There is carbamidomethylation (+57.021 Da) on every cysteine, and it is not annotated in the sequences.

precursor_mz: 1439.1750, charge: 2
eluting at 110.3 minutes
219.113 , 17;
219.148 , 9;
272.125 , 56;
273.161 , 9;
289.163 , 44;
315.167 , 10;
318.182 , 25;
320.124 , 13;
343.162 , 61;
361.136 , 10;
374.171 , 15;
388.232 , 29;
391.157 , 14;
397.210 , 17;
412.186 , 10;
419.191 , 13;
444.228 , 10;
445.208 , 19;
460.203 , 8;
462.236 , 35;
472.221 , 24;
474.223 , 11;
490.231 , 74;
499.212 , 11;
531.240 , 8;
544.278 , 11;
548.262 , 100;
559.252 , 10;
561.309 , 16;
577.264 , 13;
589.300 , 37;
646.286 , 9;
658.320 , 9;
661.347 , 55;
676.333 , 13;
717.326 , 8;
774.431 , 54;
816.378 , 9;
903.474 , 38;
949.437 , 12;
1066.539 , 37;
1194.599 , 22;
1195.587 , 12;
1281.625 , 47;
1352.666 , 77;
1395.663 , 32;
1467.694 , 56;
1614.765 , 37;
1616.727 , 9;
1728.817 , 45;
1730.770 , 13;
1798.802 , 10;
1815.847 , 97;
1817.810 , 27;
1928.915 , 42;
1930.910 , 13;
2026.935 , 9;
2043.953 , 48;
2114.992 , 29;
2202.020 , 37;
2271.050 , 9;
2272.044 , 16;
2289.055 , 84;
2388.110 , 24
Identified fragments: 289.163 y2, 388.232 y3, 548.262 y4, 661.347 y5, 774.431 y6, 903.474 y7, 1066.539 y8, 1194.599 y9, 1281.625 y10, 1352.666 y11, 1467.694 y12, 1614.765 y13, 1728.817 y14, 1815.847 y15, 1928.915 y16, 2043.953 y17, 2114.992 y18, 2202.020 y19, 2289.055 y20, 2388.110 y21, 272.125 b3, 343.162 b4, 490.231 b5, 589.300 b6, 676.333 b7, 949.437 b10, 531.240 y4-NH3, 1798.802 y15-NH3, 2026.935 y17-NH3, 2271.050 y20-H2O, 2272.044 y20-NH3, 472.221 b5-H2O, 658.320 b7-H2O, 315.167 a4, 462.236 a5, 561.309 a6, 219.113 internal-AF, 318.182 internal-VAF, 361.136 internal-SSAD
Best hit: GDVAFVSSADLSNFDASQYELLCVNR, high, 99%
PTMs: only the fixed ones
Molecular formula: C124H189N33O44S
Precursor error: +2.3 ppm
Bonds covered: 22 of 25
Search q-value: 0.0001
Protein match: Transferrin (692564, O97158)
Position in protein: 557-582
Species: Bombyx mori
Residues whose order the peaks leave open: G1-V3, N25-R26

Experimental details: The origin of the sample is Bombyx mori. Experimental condition: material: whole animal; time: egg, freshly laid (white); stage: egg. The digest was prepared with trypsin. Precursors were fragmented using HCD; instrument: Orbitrap Exploris 480.